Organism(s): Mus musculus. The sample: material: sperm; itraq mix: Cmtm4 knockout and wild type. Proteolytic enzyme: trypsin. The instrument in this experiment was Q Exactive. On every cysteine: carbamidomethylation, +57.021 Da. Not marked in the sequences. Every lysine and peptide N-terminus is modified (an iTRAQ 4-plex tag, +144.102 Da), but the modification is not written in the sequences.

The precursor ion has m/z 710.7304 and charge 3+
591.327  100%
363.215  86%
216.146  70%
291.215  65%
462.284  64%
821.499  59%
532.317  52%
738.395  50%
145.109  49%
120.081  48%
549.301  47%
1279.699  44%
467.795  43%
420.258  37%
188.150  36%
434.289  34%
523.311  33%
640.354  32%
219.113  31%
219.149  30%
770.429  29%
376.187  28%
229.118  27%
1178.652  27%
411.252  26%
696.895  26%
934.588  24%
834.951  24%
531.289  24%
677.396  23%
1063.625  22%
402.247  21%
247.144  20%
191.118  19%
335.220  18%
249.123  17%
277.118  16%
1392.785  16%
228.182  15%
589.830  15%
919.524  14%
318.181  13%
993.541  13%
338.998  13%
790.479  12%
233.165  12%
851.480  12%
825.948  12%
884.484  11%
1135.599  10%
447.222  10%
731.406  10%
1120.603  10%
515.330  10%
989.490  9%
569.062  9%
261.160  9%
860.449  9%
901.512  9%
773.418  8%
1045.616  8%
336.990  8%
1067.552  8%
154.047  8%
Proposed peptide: AFVEFLTDEIKEEK
Assignment confidence: firm, 99%
Mods: only the fixed ones; Monoisotopic mass: 2129.1622 Da; Precursor error: +3.4 ppm; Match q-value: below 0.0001; Taxon: Mus musculus; Residues whose order the peaks leave open: none
Ion assignments: [(120.081, "F immonium"), (145.109, "tag ion"), (188.150, "a1"), (216.146, "b1"), (219.149, "int(FV-CO)"), (229.118, "int(VE)"), (233.165, "int(FL-CO)"), (247.144, "int(FV)"), (249.123, "int(EF-CO)"), (261.160, "int(FL)"), (277.118, "int(EF)"), (291.215, "y1"), (335.220, "a2"), (363.215, "b2"), (376.187, "int(FVE)"), (402.247, "y2-H2O"), (411.252, "y4²⁺"), (420.258, "y2"), (434.289, "a3"), (462.284, "b3"), (467.795, "y5²⁺"), (515.330, "int(EIK)"), (523.311, "y6-H2O²⁺"), (531.289, "y3-H2O"), (532.317, "y6²⁺"), (549.301, "y3"), (589.830, "y7²⁺"), (591.327, "b4"), (640.354, "y8²⁺"), (696.895, "y9²⁺"), (738.395, "b5"), (770.429, "y10²⁺"), (821.499, "y4"), (825.948, "y11-H2O²⁺"), (834.951, "y11²⁺"), (851.480, "b6"), (884.484, "y12²⁺"), (934.588, "y5"), (1045.616, "y6-H2O"), (1063.625, "y6"), (1067.552, "b8"), (1178.652, "y7"), (1279.699, "y8"), (1392.785, "y9")]